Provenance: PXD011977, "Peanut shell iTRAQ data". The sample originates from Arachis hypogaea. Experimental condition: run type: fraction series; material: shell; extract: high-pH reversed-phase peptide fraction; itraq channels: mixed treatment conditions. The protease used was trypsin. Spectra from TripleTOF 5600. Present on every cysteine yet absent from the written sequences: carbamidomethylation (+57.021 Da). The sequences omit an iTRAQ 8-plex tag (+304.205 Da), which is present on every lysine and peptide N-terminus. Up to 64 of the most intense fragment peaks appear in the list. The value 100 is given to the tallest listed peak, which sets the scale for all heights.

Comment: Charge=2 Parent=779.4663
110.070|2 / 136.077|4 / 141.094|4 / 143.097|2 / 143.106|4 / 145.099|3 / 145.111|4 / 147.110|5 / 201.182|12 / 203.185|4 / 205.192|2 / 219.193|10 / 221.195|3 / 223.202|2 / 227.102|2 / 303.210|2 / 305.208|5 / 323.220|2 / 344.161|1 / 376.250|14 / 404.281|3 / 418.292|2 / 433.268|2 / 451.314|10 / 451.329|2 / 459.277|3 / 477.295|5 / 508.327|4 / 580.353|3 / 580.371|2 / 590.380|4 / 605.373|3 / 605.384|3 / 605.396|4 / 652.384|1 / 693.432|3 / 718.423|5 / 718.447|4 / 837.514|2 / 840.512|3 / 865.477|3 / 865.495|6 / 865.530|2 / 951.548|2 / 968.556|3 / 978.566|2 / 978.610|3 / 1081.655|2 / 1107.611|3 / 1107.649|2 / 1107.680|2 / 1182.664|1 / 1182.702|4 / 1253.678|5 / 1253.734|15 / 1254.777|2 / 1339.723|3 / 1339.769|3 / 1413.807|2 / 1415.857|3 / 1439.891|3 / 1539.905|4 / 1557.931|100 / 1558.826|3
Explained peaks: 376.25: b1; 451.31: y1; 477.30: b2; 580.35: y2; 590.38: b3; 693.43: y3; 718.45: b4; 837.51: a5; 840.51: y4; 865.50: b5; 951.55: y5-NH3; 968.56: y5; 978.61: b6; 1081.66: y6; 1107.65: b7; 1182.70: y7
Peptide call: ATLQFLEK
Est. probability: 0.99
Alternative assignments: none
Formula: C58[13C]14H120N16[15N]2O19
Precursor error: -13.3 ppm
Share of listed intensity explained: 21%
Bond coverage: 7 of 7
Neutral mass: 1556.918 Da
Order not fixed by the main ion series: none